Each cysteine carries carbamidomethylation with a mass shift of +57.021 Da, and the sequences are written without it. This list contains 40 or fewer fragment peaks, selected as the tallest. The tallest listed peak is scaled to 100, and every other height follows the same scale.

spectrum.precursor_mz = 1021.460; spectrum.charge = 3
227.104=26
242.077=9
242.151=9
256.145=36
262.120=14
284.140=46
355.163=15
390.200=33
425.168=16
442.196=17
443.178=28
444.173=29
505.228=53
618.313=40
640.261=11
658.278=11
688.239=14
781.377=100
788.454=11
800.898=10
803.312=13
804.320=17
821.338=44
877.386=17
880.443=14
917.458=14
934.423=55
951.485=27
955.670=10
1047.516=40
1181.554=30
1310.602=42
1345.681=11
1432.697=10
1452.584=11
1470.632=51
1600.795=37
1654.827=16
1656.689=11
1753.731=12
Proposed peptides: {"NPETDTYILFNPWCEDDAVYLDNEK as its M+1 isotope": "strong"}
Mods: only the fixed ones; Matched intensity: 84%; Protein: Coagulation factor XIII A chain (F13A1, P00488); Location: 176-200; Neutral mass: 3061.358 Da (M+1 peak); Residues the ladder does not order: N1-T4, D5-T6, F10-N11, C14-E15, N23-K25
Interpreted peaks:
  781.377 y6
  934.423 b8
  505.228 y4
  1470.632 y12
  284.140 int PW
  821.338 b7
  1310.602 y21(2+)
  618.313 y5
  1047.516 b9
  256.145 int PW-CO
  390.200 y3
  1181.554 y10
  444.173 int PWC
  443.178 int PETD
  951.485 y8
  227.104 int PE
  804.320 b7-NH3
  877.386 y14(2+)
  442.196 b4
  425.168 b4-NH3
  262.120 int FN
  880.443 y7
  803.312 b7-H2O
  1753.731 y14
  1452.584 y12-H2O
  640.261 b6-H2O
  1656.689 y13
  658.278 b6

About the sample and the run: Species sampled: Homo sapiens. Experimental condition: material: colon mucosa biopsy (sigmoid); clinical group: healthy control; method: nanoLC C18, Q Exactive Plus, positive DDA, label-free. Protein digestion was performed with trypsin. Method used for fragmentation: HCD.